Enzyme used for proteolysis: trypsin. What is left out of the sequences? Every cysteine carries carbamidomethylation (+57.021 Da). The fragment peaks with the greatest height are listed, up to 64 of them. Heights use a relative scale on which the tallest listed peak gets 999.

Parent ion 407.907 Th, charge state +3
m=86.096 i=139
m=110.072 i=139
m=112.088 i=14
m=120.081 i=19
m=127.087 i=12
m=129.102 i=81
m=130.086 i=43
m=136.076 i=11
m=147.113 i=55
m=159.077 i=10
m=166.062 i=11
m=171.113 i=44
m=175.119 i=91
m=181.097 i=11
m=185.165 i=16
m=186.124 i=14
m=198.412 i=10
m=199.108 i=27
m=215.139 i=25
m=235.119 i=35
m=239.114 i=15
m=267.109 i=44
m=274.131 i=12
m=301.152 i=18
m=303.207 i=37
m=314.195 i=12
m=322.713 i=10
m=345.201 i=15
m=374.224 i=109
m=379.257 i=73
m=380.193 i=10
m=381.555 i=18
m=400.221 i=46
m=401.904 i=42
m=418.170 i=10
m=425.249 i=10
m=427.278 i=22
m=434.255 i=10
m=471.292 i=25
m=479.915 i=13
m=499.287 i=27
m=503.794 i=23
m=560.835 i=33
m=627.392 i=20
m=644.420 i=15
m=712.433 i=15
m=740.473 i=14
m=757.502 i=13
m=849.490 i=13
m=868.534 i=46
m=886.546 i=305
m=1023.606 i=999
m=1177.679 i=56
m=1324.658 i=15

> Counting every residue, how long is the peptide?
Length: 10 residues.

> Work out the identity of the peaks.
y1 175.119; y5 644.420; y5++ 322.713; y6 757.502; y6++ 379.257; y7 886.546; y8 1023.606; y9++ 560.835; y9+++ 374.224; b2 199.108; y2-NH3 314.195; y3-NH3 427.278; y5-NH3 627.392; y6-NH3 740.473; y7-H2O 868.534; y8-NH3++ 503.794; b2-H2O 181.097; a2 171.113; precursor-H2O+++ 401.904; internal PH 235.119; internal HE-CO 239.114; internal HE 267.109; internal HEI 380.193; imm. L/I 86.096; imm. H 110.072; imm. R-NH3 112.088

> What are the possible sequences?
TPHEISLIRR
Assignment confidence: almost certain, 99%